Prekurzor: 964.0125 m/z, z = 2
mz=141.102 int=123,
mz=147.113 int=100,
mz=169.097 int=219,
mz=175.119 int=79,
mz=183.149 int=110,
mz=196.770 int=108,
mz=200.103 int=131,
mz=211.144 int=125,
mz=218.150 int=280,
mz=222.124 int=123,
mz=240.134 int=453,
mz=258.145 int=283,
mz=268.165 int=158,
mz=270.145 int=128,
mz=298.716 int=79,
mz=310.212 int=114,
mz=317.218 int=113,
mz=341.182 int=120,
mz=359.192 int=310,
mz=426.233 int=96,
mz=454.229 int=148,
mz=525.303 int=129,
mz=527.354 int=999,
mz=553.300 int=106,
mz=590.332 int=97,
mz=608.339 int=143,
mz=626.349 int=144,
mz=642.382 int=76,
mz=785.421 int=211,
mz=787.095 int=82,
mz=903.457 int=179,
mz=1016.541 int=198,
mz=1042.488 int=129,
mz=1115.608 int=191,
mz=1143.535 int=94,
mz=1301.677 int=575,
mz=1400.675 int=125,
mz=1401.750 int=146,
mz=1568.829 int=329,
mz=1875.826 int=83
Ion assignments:
- y1 +K, 147.113
- y2 +A, 218.150
- y3 +V, 317.218
- y5 +PL, 527.354
- y6 +D, 642.382
- y8 +C(+57.02)T, 903.457
- y9 +L, 1016.541
- y10 +V, 1115.608
- y12 +GE, 1301.677
- y15 +PAV, 1568.829
- b2 +EK, 258.145
- b3 +T, 359.192
- b6 +PAV, 626.349
- b13, 1400.675
- b2-H2O, 240.134
- b3-H2O, 341.182
- b6-H2O, 608.339
- int(PA-CO), 141.102
- int(PA), 169.097
- int(PL-CO), 183.149
- int(PL), 211.144
- int(PAV), 268.165
- int(TPA), 270.145
- int(PLV), 310.212
- int(PAVGE), 454.229
- int(PAVGEV), 553.300
Rank 1: EKTPAVGEVLC(+57.02)TDPLVAK
ID confidence: 0.99
Other possibilities: n/a
Formula: C84H143N21O28S; Error: -1.4 ppm; Bonds covered: 11 of 17; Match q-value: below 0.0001; Order not fixed by the main ion series: E1-K2, P4-V6, G7-E8, C11-T12, P14-L15

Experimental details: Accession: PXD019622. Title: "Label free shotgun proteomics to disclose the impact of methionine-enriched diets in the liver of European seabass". Origin (species): Dicentrarchus labrax. European seabass juveniles were fed plant-based diets with four dietary methionine levels (0.77%, 1%, 1.36% and 1.66% w/w; 1% is the reference diet) for 85 days in triplicate tanks. Liver proteomes of three fish per tank (nine per diet) were compared by label-free shotgun proteomics to assess the hepatic response to methionine supplementation. Recorded for this sample: material: liver; time: 85 days of feeding. For digestion, trypsin was used. Spectra were acquired on Q Exactive.